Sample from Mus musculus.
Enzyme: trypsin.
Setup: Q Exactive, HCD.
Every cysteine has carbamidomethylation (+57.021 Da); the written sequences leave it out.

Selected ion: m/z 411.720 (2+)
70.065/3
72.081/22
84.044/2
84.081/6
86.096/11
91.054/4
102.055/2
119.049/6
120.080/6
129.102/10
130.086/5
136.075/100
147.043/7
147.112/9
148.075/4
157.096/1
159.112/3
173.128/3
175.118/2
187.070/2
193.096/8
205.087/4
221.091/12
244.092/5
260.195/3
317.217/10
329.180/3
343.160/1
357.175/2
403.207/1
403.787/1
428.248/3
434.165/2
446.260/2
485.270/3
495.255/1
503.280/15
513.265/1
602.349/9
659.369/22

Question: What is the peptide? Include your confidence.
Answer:
1. YGVGEGLK, 99%

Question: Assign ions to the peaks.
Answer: 72.081 -> imm(V) | 84.044 -> imm(E-H2O) | 84.081 -> imm(K-NH3) | 86.096 -> imm(L/I) | 102.055 -> imm(E) | 129.102 -> y1-H2O | 130.086 -> y1-NH3 | 136.075 -> imm(Y) | 147.112 -> y1 | 157.096 -> GV internal | 187.070 -> GE internal | 193.096 -> a2 | 221.091 -> b2 | 244.092 -> GEG internal | 260.195 -> y2 | 317.217 -> y3 | 343.160 -> GVGE internal | 357.175 -> GEGL internal | 403.207 -> p-NH3^2 | 428.248 -> y4-H2O | 446.260 -> y4 | 485.270 -> y5-H2O | 503.280 -> y5 | 602.349 -> y6 | 659.369 -> y7

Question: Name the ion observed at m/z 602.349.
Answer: For m/z 602.349, the assignment is y6: the last 6 residues (VGEGLK), charge 1+.